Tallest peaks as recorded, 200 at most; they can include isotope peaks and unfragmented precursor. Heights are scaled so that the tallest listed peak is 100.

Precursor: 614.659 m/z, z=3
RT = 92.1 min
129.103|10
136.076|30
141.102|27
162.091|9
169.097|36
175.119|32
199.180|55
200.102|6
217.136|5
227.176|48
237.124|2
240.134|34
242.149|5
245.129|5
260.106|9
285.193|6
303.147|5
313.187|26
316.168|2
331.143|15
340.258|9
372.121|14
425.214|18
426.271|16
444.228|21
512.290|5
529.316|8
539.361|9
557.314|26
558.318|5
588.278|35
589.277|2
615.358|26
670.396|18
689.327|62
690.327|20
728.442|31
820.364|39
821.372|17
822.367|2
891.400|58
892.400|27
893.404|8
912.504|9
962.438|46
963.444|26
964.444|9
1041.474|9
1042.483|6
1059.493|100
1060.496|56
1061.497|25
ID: IILMAGAIPAAMTYYSR - 99%
Explained intensity: 81%
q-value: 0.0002
Residues the ladder does not order: M4-A7, Y15-S16
Peak annotations: 136.076 (imm(Y)); 141.102 (PA-CO internal); 169.097 (PA internal); 175.119 (y1); 199.180 (a2); 200.102 (AGA internal); 227.176 (b2); 240.134 (PAA internal); 242.149 (GAI internal); 260.106 (MAG internal); 313.187 (AGAI internal); 316.168 (LMA internal); 331.143 (MAGA internal); 340.258 (b3); 425.214 (y3); 588.278 (y4); 589.277 (y4 13C); 670.396 (b7); 689.327 (y5); 690.327 (y5 13C); 820.364 (y6); 821.372 (y6 13C); 891.400 (y7); 892.400 (y7 13C); 893.404 (y7 13C2); 962.438 (y8); 963.444 (y8 13C); 964.444 (y8 13C2); 1041.474 (y9-H2O); 1042.483 (y9-H2O 13C); 1059.493 (y9); 1060.496 (y9 13C); 1061.497 (y9 13C2)

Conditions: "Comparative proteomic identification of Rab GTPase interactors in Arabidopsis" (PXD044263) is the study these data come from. Organism of origin: Arabidopsis thaliana. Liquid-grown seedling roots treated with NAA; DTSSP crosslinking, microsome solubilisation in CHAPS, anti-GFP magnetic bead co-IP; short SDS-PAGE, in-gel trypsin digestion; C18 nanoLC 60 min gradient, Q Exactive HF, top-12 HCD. Recorded for this sample: strain: Col-0; material: roots; treatment: naphthyl acetic acid; dose: 5 µM; time: 3 days after treatment (17 days growth); medium: 0.3x Murashige and Skoog, 1% sucrose, liquid; extract: anti-GFP co-immunoprecipitation of crosslinked microsomes. Protease: trypsin.